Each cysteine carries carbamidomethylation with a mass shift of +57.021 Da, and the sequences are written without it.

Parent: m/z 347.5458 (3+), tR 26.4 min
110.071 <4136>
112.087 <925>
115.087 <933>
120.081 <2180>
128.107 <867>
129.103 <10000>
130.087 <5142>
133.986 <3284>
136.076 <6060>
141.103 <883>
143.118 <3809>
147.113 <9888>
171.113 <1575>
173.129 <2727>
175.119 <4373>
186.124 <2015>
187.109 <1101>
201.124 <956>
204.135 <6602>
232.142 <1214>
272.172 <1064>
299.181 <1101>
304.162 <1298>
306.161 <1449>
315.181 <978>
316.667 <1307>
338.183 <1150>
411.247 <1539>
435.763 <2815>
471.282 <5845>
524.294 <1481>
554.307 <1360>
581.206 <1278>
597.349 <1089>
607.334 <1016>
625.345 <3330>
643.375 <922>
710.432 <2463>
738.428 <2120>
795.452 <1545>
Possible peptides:
#1 VAARPQTIGK - 99%
Theoretical neutral mass: 1039.6138 Da
Mass error: +1.7 ppm
Explained intensity: 51%
Bond coverage: 5 of 9
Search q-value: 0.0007
Measured neutral mass: 1039.616 Da
Residues the ladder does not order: A3-R4, P5-I8
Fragment assignments:
* 147.11 = y(1)
* 204.14 = y(2)
* 643.38 = y(6)
* 435.76 = y(8)++
* 471.28 = y(9)++
* 171.11 = b(2)
* 129.10 = y(1)-H2O
* 130.09 = y(1)-NH3
* 186.12 = y(2)-H2O
* 187.11 = y(2)-NH3
* 201.12 = y(4)-NH3++
* 143.12 = a(2)
* 299.18 = int(AAR)
* 112.09 = immonium R-NH3

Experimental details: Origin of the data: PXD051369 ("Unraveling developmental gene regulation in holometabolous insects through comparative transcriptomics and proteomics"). Species: Bombyx mori. Sample conditions: material: whole animal; time: pupa, day 3 post-pupation; stage: pupa. Enzymatic digestion was performed using trypsin. Instrument used: Orbitrap Exploris 480. Fragmentation used: HCD.